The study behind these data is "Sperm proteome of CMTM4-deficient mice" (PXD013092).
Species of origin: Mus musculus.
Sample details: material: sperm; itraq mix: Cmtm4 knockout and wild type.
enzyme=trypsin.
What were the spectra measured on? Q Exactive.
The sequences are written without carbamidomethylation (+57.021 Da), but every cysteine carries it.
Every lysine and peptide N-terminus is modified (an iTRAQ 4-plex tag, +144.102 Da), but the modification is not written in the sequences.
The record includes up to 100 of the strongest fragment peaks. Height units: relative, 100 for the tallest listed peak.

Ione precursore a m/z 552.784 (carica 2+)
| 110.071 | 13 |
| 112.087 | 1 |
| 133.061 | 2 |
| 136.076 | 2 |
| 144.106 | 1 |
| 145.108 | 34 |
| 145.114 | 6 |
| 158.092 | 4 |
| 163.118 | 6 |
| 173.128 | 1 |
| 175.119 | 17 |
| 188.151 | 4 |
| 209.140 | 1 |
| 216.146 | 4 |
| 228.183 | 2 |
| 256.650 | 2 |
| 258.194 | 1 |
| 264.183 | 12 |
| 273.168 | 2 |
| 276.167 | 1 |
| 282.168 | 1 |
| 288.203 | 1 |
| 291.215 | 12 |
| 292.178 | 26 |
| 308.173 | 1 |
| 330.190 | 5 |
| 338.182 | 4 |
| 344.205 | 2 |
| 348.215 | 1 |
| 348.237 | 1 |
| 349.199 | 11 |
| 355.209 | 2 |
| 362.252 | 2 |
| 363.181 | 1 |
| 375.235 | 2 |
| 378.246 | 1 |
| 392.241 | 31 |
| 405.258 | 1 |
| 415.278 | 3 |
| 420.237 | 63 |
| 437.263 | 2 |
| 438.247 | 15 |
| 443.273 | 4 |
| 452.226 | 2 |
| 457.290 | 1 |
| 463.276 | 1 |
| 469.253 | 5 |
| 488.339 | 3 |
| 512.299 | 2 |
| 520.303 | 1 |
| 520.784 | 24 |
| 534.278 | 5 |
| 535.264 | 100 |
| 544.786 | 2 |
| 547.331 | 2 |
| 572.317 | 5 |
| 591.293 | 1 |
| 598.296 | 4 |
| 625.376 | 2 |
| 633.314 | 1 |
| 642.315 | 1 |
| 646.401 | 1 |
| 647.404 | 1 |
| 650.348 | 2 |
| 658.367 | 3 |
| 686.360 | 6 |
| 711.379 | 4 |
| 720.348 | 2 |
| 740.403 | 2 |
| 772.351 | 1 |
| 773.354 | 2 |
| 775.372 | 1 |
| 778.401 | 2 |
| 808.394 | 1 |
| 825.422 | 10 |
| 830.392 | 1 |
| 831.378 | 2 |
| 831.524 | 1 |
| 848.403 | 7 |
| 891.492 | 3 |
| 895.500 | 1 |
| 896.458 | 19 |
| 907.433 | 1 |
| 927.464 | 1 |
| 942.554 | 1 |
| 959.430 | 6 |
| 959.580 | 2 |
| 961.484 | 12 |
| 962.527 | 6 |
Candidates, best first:
* ANLENPM[+15.9949]R (confidence 90%)
Calculated monoisotopic mass: 1103.5515 Da
Share of listed intensity explained: 25%
Bond coverage: 6 of 7
Protein match: Pyruvate dehydrogenase protein X component, mitochondrial (Pdhx, Q8BKZ9)
Measured neutral mass: 1103.553 Da
Peak annotations:
  112.087 Imm-R-NH3
  145.108 tag ion
  158.092 y1-NH3
  175.119 y1
  188.151 a1
  216.146 b1
  330.190 b2
  355.209 y3-CH4SO
  415.278 a3
  443.273 b3
  469.253 y4-CH4SO
  520.784 p-CH4SO 2+
  572.317 b4
  598.296 y5-CH4SO
  658.367 a5
  686.360 b5
  711.379 y6-CH4SO
  775.372 y6
  825.422 y7-CH4SO